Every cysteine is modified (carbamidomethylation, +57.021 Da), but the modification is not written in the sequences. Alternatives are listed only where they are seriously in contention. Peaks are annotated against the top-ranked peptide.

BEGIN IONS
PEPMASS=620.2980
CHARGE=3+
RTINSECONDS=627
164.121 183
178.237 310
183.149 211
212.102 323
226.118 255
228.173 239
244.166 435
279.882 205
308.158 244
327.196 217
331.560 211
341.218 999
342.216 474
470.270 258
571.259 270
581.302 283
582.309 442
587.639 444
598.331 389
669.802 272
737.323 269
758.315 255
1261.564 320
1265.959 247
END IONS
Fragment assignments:
y2 +PK 244.17
y3 +P 341.22
y11 1261.56
b2 +KV 228.17
b3 +N 342.22
b4 +Q 470.27
b5 +Q 598.33
b5-17 581.30
prec-98^3+ 587.64
PN internal 212.10
QP internal 226.12
Possible peptides:
#1 KVNQQPNANDKNS(ph)PPK	90%
Elemental formula: C74H124N25O29P | Calculated monoisotopic mass: 1857.8734 Da | Mass error: -0.7 ppm | Intensity explained: 57% | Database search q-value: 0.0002 | Measured neutral mass: 1857.872 Da

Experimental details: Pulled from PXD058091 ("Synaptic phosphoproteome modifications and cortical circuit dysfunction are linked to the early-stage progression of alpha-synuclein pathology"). Sample from Mus musculus. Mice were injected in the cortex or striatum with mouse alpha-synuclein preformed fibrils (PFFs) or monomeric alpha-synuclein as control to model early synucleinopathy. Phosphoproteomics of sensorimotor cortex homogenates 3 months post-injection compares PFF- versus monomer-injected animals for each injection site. Protein cleavage by trypsin. Acquisition: HCD on Orbitrap Fusion Lumos.